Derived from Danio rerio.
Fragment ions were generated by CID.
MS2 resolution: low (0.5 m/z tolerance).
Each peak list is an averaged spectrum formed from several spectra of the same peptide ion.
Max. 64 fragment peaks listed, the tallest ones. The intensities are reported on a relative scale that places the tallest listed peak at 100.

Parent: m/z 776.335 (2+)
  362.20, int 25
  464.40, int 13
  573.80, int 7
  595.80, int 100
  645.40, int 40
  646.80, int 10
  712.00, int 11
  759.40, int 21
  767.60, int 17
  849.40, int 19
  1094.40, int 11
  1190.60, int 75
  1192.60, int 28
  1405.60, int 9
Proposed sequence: FDVPDEANAEMDAK (90%)
Modified residues: none | Molecular formula: C65H98N16O26S | Calculated mass: 1550.6559 Da | Explained intensity: 77%
Interpreted peaks:
  362.20, int 25 <b3>
  464.40, int 13 <y4>
  573.80, int 7 <?>
  595.80, int 100 <y11++>
  645.40, int 40 <y12++>
  646.80, int 10 <?>
  712.00, int 11 <?>
  759.40, int 21 <?>
  767.60, int 17 <precursor-H2O++>
  849.40, int 19 <y8>
  1094.40, int 11 <?>
  1190.60, int 75 <y11>
  1192.60, int 28 <?>
  1405.60, int 9 <b13>